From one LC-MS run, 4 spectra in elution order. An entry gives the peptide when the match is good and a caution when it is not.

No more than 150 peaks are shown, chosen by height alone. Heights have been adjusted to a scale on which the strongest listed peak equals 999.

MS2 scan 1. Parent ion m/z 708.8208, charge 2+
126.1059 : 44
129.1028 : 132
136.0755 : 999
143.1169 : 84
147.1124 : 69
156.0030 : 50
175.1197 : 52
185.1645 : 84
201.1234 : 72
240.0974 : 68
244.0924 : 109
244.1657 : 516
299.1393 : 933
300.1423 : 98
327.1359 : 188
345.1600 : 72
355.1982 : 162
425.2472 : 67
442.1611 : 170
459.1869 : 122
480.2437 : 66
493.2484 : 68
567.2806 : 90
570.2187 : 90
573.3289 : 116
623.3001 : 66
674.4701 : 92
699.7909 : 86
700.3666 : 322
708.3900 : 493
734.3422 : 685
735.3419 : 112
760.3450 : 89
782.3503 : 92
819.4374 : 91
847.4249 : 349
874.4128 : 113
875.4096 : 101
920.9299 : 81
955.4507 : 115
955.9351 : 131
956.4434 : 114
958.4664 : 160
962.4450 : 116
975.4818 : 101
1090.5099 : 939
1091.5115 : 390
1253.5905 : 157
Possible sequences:
1. YYDQIC[Carboxymethyl]SIEPK - confident, 99%
Mass error: -0.6 ppm
Explained intensity: 69%
Labelled peaks: 147.1124 y1; 244.1657 y2; 573.3289 y5; 734.3422 y6; 847.4249 y7; 975.4818 y8; 1090.5099 y9; 1253.5905 y10; 327.1359 b2; 442.1611 b3; 570.2187 b4; 129.1028 y1-H2O; 355.1982 y3-H2O; 958.4664 y8-NH3; 299.1393 a2; 201.1234 SI internal; 244.0924 DQ internal; 136.0755 imm. Y; 300.1423 a2 isotope; 735.3419 y6 isotope; 1091.5115 y9 isotope

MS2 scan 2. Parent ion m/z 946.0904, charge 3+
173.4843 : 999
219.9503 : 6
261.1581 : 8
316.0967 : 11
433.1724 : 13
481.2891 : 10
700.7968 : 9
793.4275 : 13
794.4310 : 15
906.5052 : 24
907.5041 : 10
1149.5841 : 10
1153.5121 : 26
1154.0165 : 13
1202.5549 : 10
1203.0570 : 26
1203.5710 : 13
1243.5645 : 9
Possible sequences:
1. DSMVVC[Carboxymethyl]WGHPDSDGGSEIINYIVER - tentative, 60%
Labelled peaks: 793.4275 y6; 906.5052 y7; 1202.5549 y21++; 433.1724 b4; 1243.5645 y22-NH3++; 316.0967 b3-H2O; 907.5041 y7 isotope; 1203.0570 y21++ isotope

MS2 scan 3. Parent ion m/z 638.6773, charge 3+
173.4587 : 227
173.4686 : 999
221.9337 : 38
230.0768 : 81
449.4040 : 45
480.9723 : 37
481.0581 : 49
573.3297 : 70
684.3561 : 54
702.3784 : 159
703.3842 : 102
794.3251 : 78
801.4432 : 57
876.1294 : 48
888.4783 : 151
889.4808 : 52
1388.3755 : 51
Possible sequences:
1. DNLELVLTQSVEELGVR - fairly confident, 90%
Mass error: -0.3 ppm
Explained intensity: 32%
Labelled peaks: 573.3297 y5; 702.3784 y6; 801.4432 y7; 888.4783 y8; 230.0768 b2; 684.3561 b6; 703.3842 y6 isotope; 889.4808 y8 isotope

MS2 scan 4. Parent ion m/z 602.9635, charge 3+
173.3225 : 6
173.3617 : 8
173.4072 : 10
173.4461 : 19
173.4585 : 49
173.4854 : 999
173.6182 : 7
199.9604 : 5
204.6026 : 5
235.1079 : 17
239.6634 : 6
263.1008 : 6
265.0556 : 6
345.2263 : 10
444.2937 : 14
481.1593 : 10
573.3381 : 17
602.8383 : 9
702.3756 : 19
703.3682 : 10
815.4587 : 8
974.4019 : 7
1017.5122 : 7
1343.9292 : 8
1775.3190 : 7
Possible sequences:
1. DFVDALEDSLEEVAVR - fairly confident, 90%
Mass error: +0.2 ppm
Explained intensity: 8%
Labelled peaks: 345.2263 y3; 444.2937 y4; 573.3381 y5; 702.3756 y6; 815.4587 y7; 1017.5122 y9; 263.1008 b2; 974.4019 b9-H2O; 235.1079 a2

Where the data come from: Sample: Sus scrofa. enzyme=trypsin. Data acquired on Orbitrap Fusion.